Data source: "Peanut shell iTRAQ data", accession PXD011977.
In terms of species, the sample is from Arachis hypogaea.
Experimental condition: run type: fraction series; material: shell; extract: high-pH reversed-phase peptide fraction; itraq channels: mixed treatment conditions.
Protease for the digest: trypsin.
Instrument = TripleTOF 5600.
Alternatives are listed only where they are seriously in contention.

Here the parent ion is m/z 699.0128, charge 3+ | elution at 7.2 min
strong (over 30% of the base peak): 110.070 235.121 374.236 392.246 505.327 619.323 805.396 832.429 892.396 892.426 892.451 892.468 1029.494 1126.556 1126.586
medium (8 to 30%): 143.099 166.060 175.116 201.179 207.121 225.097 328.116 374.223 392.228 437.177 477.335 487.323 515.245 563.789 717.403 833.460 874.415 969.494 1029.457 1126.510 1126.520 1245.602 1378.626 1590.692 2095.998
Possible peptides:
  (itraq8)-SLPDDHPHSWTQQSR - secure, 99%
Formula: C83[13C]7H135N28[15N]O29 | Calculated mass: 2094.0186 Da | Error: -1.0 ppm | Share of listed intensity explained: 65% | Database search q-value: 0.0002
Fragment matches: 175.116 [y1], 619.323 [y5], 805.396 [y6], 892.426 [y7], 1029.494 [y8], 515.245 [y8++], 1126.556 [y9], 1378.626 [y11], 1590.692 [y13], 392.246 [b1], 505.327 [b2], 717.403 [b4], 832.429 [b5], 969.494 [b6], 874.415 [y7-H2O], 1245.602 [y10-H2O], 487.323 [b2-H2O], 477.335 [a2], 225.097 [int. HS], 235.121 [int. HP], 328.116 [int. PDD], 110.070 [imm. H]